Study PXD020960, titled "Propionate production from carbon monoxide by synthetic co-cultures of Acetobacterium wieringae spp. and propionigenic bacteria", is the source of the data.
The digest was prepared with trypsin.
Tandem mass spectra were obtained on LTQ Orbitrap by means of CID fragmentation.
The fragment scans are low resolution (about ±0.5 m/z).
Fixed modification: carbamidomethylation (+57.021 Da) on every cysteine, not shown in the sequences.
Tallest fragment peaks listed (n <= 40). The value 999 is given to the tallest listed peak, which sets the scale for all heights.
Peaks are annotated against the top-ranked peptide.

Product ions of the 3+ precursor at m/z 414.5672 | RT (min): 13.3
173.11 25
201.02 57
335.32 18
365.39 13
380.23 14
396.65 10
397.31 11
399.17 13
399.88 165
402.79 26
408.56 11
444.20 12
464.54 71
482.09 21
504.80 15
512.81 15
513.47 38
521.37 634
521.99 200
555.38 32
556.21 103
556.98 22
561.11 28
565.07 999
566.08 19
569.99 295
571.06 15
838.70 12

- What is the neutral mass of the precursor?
  First m/z − 1.00728, then × 3: 1240.680 Da.

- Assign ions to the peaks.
  y5 = 513.47, y7++ +ER = 399.88, y8++ +E = 464.54, y9++ +N = 521.37, y10++ +S = 565.07, b2 +LS = 201.02, b5-H2O = 555.38, a2 = 173.11

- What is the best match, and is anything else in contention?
  #1 LSNEERPVIGK [confident, 99%]